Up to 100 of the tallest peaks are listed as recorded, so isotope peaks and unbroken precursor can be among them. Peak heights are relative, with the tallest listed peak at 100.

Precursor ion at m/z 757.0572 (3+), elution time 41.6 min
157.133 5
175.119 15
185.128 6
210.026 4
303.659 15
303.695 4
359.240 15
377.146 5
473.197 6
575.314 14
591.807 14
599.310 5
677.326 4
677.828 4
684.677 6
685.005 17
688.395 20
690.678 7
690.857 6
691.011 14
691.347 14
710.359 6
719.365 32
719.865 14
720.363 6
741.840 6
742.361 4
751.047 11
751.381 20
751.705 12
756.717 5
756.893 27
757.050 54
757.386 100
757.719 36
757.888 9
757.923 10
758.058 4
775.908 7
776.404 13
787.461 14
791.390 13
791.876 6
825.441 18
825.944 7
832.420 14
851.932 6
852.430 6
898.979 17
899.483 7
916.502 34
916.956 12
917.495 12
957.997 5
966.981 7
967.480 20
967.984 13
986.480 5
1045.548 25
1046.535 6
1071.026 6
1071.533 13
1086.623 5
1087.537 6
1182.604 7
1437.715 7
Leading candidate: KDNDFVIGPTHEEVITDIAR
Confidence: 99%
Mods: none; Molecular formula: C99H157N27O34; Calculated mass: 2268.1386 Da; Precursor error: +4.9 ppm; Intensity explained: 70%; Bond coverage: 15 of 19; Observed mass: 2268.150 Da
Peak labels: [(157.133, "int. IA-CO"), (175.119, "y1"), (185.128, "int. IA"), (359.240, "y3"), (377.146, "int. NDF"), (473.197, "b4"), (575.314, "y5"), (591.807, "y10^2"), (677.326, "b12^2"), (677.828, "b12^2 M+1"), (688.395, "y6"), (690.857, "y12^2"), (710.359, "y13-H2O^2"), (719.365, "y13^2"), (719.865, "y13^2 M+1"), (720.363, "y13^2 M+2"), (741.840, "b13^2"), (751.047, "precursor-H2O^3"), (751.381, "precursor-NH3^3"), (757.050, "precursor^3"), (757.386, "precursor^3 M+1"), (757.719, "precursor^3 M+2"), (758.058, "precursor^3 M+3"), (775.908, "y14^2"), (787.461, "y7"), (791.390, "b14^2"), (825.441, "y15^2"), (825.944, "y15^2 M+1"), (832.420, "b7"), (898.979, "y16^2"), (899.483, "y16^2 M+1"), (916.502, "y8"), (986.480, "b9"), (1045.548, "y9"), (1071.026, "y19^2"), (1071.533, "y19^2 M+1"), (1087.537, "b10"), (1182.604, "y10"), (1437.715, "y13")]

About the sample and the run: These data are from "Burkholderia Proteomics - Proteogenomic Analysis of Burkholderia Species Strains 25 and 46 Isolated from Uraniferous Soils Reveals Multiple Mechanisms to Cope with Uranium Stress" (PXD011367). Species sampled: Burkholderia sp. H5.7(2011). Sample details: strain: SRS-46; genome: SAMN08567954; material: cells; treatment: uranyl nitrate; dose: 1000 µM uranium; time: 1 day; medium: 4 M medium with 0.04% yeast extract. Proteolysis was carried out with trypsin. Instrument for these spectra: Q Exactive.